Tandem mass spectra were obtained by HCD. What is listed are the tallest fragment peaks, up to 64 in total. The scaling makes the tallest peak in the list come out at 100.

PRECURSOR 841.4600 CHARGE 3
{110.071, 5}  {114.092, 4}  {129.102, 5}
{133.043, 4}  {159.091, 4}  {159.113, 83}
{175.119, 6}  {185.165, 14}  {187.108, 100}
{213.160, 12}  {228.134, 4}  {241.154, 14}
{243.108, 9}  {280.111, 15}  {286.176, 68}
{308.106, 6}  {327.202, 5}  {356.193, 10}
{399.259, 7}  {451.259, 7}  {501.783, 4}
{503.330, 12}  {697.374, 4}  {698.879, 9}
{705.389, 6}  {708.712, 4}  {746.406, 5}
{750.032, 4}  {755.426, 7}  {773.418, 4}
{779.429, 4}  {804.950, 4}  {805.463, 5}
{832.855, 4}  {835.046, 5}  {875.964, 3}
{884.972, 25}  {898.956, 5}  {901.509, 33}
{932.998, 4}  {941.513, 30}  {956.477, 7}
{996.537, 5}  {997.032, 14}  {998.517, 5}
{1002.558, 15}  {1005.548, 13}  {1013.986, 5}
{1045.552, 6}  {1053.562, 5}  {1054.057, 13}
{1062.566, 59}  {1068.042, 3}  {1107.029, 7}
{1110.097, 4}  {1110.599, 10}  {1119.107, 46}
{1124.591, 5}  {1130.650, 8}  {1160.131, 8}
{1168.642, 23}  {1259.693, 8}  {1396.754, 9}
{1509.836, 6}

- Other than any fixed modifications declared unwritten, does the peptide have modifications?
  Yes: carbamidomethylation on C8.

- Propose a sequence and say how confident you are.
  1) SVVLNQLC[Carbamidomethyl]VLHEKTPVSDRVTK, probability 99%

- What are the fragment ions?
  imm(H): 110.07
y1-H2O: 129.10
imm(C(cam)): 133.04
a2: 159.11
VL-CO internal: 185.17
b2: 187.11
VL internal: 213.16
LN internal: 228.13
NQ internal: 243.11
b3: 286.18
VLN internal: 327.20
LNQ internal: 356.19
b4: 399.26
y8++: 451.26
y9++: 501.78
y4: 503.33
y12++: 698.88
y6: 705.39
y19+++: 746.41
y13++: 755.43
y20+++: 779.43
y14++: 804.95
y15-H2O++: 875.96
y15++: 884.97
y8: 901.51
y16-NH3++: 933.00
y16++: 941.51
y17-NH3++: 997.03
y9: 1002.56
y17++: 1005.55
y18-H2O++: 1053.56
y18-NH3++: 1054.06
y18++: 1062.57
y19-H2O++: 1110.10
y19-NH3++: 1110.60
y19++: 1119.11
y10: 1130.65
y20-NH3++: 1160.13
y20++: 1168.64
y11: 1259.69
y12: 1396.75
y13: 1509.84